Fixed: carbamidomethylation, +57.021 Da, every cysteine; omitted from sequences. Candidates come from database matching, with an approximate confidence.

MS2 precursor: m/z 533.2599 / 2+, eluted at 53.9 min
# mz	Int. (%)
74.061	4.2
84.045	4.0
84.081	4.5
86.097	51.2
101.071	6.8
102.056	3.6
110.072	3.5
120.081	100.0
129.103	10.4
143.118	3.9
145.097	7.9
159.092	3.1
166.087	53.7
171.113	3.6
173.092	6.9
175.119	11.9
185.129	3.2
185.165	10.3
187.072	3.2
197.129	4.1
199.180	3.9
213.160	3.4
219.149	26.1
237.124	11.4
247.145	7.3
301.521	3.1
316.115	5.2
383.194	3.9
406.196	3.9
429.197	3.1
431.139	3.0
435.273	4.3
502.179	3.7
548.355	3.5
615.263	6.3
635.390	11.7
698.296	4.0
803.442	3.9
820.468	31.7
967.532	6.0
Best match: IGEEDALTAF
Conf.: firm, 99%
Molecular formula: C47H72N10O18
Matched intensity: 61%
Backbone bonds with an ion: 5 of 9
Observed mass: 1064.505 Da
Matched peaks: imm T = 74.061, imm E-H2O = 84.045, imm L/I = 86.097, imm E = 102.056, imm F = 120.081, a2 = 143.118, internal-TA-CO = 145.097, y1 = 166.087, b2 = 171.113, internal-TA = 173.092, internal-AL = 185.129, internal-GE = 187.072, y2 = 237.124, internal-GEE = 316.115, b4 = 429.197, internal-GEED = 431.139, b6 = 615.263

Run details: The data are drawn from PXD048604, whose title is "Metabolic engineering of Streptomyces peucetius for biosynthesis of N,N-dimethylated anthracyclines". Organism(s): Streptomyces peucetius subsp. caesius. Proteolysis was carried out with trypsin. Fragment spectra were generated by HCD and measured on Q Exactive HF.